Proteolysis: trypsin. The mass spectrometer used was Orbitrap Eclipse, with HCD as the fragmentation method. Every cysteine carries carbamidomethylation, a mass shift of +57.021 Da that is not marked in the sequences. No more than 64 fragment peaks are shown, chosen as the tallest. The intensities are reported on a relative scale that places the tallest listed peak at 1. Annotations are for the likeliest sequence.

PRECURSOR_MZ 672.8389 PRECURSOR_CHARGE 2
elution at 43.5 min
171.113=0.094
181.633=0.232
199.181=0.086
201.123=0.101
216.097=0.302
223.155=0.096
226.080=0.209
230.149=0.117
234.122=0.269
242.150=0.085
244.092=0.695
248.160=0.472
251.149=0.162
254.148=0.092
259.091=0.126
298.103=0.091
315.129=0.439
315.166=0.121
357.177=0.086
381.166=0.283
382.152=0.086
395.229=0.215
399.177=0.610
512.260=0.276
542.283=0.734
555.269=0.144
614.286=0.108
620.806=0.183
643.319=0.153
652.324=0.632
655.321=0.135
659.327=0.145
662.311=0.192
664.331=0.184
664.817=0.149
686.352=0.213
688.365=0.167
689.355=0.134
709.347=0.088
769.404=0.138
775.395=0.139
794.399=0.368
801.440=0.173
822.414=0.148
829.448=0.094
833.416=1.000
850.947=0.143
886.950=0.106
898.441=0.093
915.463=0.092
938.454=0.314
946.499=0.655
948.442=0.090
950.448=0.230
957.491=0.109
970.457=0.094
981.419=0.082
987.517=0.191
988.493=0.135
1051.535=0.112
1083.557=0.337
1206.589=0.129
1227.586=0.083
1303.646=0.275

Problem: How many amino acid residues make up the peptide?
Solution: Peptide length = 10 residues.

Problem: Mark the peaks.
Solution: HI-28 internal 223.16, y2-18 230.15, a2 234.12, y2 248.16, HI internal 251.15, b3-18 381.17, b3-17 382.15, y3 395.23, b3 399.18, b4 512.26, y8^2 542.28, b5 659.33, precursor-17^2 664.33, y5 686.35, y6 833.42, y7 946.50, b7 950.45, y8 1083.56

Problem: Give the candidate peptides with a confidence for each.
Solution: NFHIFYQFTK
Confidence in the match: almost certain
Probable second peptide in the scan: AVATAMNGSYLYITNDQGK (3+, m/z 672.99): b2 171.11, b3 242.15, y6 662.31, y7 775.40, y8 938.45, y9 1051.54